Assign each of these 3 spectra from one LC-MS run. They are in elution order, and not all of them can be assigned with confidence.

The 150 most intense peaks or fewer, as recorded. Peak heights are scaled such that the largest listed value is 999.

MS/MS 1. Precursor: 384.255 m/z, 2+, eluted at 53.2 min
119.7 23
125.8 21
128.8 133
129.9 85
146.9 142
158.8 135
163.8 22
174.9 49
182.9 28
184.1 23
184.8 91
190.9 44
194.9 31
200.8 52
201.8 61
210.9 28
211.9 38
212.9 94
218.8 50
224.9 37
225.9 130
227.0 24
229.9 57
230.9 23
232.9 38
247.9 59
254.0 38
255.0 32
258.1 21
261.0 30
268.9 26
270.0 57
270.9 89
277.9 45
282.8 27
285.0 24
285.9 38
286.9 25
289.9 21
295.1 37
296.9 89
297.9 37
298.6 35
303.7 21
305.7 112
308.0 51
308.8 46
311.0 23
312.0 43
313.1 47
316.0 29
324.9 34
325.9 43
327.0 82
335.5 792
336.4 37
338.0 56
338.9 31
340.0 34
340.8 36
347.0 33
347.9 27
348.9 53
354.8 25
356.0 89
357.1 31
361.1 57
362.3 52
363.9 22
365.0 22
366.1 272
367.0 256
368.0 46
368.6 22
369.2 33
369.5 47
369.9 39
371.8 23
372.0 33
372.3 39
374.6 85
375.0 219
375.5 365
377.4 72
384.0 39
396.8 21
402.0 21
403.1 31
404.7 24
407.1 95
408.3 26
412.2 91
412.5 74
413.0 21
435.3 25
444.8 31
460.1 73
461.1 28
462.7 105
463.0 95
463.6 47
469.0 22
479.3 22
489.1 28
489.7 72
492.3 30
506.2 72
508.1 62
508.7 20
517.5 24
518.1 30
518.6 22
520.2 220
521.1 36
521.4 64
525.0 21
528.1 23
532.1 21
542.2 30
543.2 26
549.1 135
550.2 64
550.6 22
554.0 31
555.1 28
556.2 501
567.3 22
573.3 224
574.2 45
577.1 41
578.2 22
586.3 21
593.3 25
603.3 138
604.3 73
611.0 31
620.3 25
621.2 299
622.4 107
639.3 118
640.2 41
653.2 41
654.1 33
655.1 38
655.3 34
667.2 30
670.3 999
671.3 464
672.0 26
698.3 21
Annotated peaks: 146.9 (y1 +K) | 361.1 (y3 +IT) | 573.3 (y5 +LV) | 670.3 (y6 +P) | 335.5 (y6^2) | 308.0 (b3 +PPL) | 407.1 (b4 +V) | 520.2 (b5 +I) | 621.2 (b6 +T) | 603.3 (b6-H2O) | 375.5 (precursor-H2O^2) | 408.3 (b4 13C) | 521.1 (b5 13C) | 574.2 (y5 13C) | 604.3 (b6-H2O 13C) | 622.4 (b6 13C) | 671.3 (y6 13C)
Sequence: PPLVITK [98%]

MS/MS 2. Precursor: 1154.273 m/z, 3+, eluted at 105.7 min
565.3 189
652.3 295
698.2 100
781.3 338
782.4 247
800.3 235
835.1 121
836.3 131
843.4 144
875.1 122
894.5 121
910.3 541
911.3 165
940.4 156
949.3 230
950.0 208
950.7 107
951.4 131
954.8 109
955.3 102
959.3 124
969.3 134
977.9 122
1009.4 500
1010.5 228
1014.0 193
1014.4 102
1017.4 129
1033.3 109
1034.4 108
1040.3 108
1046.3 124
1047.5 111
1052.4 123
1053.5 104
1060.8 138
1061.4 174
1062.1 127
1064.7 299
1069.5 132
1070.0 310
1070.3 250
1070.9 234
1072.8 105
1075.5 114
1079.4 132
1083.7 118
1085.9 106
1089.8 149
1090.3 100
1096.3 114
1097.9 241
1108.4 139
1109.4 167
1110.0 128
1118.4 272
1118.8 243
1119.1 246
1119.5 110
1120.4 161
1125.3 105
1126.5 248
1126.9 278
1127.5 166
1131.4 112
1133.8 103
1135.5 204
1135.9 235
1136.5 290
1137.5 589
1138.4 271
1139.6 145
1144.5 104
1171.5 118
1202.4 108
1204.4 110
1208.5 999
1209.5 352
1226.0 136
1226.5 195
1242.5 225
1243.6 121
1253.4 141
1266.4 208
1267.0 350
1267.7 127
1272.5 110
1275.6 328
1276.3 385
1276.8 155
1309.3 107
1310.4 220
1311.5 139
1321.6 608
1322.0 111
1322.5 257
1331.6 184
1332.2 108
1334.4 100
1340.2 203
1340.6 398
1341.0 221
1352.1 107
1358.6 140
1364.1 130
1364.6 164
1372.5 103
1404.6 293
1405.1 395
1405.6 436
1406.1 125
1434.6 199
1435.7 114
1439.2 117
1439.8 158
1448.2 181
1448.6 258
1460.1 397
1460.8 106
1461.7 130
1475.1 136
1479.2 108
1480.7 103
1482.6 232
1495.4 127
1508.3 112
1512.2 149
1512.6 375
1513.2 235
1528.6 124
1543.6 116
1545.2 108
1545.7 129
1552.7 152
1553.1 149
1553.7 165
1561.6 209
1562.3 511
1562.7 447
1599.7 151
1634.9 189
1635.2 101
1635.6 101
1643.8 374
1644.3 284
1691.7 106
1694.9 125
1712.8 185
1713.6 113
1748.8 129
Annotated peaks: 565.3 (y4) | 652.3 (y5 +S) | 781.3 (y6 +E) | 910.3 (y7 +E) | 1009.4 (y8 +V) | 1137.5 (y9 +Q) | 1208.5 (y10 +A) | 1321.6 (y11 +L) | 1434.6 (y12 +I) | 1562.7 (y13 +Q) | 1748.8 (y15 +N(deam)A) | 1110.0 (y20^2) | 1460.8 (y27^2) | 1171.5 (b11) | 1242.5 (b12 +A) | 1528.6 (b15 +SAQ) | 1599.7 (b16 +A) | 1712.8 (b17 +L) | 950.0 (b19^2 +N(deam)A) | 1014.0 (b20^2 +Q) | 1226.5 (b24^2) | 1276.3 (b25^2 +V) | 1340.6 (b26^2 +E) | 1405.6 (b27^2 +E) | 1448.6 (b28^2 +S) | 1512.6 (b29^2 +Q) | 1562.3 (b30^2 +V) | 1643.8 (b31^2 +Y) | 1545.7 (y13-NH3) | 911.3 (y7 13C) | 1010.5 (y8 13C) | 1138.4 (y9 13C) | 1209.5 (y10 13C) | 1243.6 (b12 13C) | 1435.7 (y12 13C) | 1713.6 (b17 13C)
Sequence: VAIEKPFGTDLASAQALN(deam)AQILAQVEESQVYR [60%] or VAIEKPFGTDLASAQALNAQ(deam)ILAQVEESQVYR [20%] or VAIEKPFGTDLASAQALNAQILAQVEESQVYR picked at isotope +1 [10%] or other [10%]
Deamidation and a 13C precursor both add about 1 Da.

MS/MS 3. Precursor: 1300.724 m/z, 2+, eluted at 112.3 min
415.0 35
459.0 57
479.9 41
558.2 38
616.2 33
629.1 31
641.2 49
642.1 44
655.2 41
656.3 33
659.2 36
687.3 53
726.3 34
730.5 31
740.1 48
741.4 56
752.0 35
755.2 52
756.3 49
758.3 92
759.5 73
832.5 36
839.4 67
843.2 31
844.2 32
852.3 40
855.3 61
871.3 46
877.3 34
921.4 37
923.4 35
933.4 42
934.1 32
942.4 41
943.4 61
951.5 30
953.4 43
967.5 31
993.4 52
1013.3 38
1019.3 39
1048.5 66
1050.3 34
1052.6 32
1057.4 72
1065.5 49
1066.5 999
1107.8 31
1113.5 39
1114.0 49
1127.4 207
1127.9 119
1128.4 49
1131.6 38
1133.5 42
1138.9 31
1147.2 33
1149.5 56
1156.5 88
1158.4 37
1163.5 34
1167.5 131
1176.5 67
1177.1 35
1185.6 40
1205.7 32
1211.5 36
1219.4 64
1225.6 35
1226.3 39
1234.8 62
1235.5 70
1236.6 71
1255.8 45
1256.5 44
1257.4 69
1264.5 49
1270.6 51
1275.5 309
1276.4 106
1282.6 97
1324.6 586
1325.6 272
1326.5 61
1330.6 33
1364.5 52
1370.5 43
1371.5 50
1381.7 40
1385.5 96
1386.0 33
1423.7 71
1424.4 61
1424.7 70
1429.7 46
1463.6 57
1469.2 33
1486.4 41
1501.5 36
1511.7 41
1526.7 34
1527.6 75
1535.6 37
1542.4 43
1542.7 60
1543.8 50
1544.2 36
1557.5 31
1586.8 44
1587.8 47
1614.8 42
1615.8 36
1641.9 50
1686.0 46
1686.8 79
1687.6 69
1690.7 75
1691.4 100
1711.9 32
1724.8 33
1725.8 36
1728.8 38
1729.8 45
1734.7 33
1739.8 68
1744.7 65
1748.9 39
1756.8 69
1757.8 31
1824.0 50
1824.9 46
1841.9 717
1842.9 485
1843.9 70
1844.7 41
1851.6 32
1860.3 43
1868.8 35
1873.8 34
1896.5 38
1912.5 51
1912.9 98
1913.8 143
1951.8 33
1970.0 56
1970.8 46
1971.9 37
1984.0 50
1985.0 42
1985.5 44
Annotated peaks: 558.2 (y5) | 1057.4 (y10) | 1324.6 (y13 +PGI) | 1423.7 (y14 +V) | 1586.8 (y15 +Y) | 1841.9 (y18 +PGT) | 1912.9 (y19 +A) | 1984.0 (y20 +A) | 1066.5 (y21^2 +F) | 616.2 (b7) | 687.3 (b8 +A) | 758.3 (b9 +A) | 855.3 (b10 +P) | 1176.5 (b13 +GTY) | 1275.5 (b14 +V) | 1429.7 (b16 +PG) | 1542.7 (b17 +I) | 1756.8 (b19 +DV) | 1824.0 (y18-H2O) | 1158.4 (b13-H2O) | 659.2 (a8) | 1276.4 (b14 13C) | 1325.6 (y13 13C) | 1543.8 (b17 13C) | 1587.8 (y15 13C) | 1757.8 (b19 13C) | 1842.9 (y18 13C) | 1913.8 (y19 13C) | 1985.0 (y20 13C)
Sequence: AGLVGAFAAPGTYVPGIDVTLAVGNIR picked at isotope +1 [90%]

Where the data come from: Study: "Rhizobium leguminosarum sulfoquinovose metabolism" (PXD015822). The sample was prepared from Rhizobium cf. leguminosarum. Experimental condition: material: whole cell lysate; treatment: sulfoquinovose. The digest was prepared with trypsin. Fragmentation was carried out by CID, with LTQ Orbitrap Elite as the instrument. Fragments were measured at unit resolution, so match them within 0.5 m/z.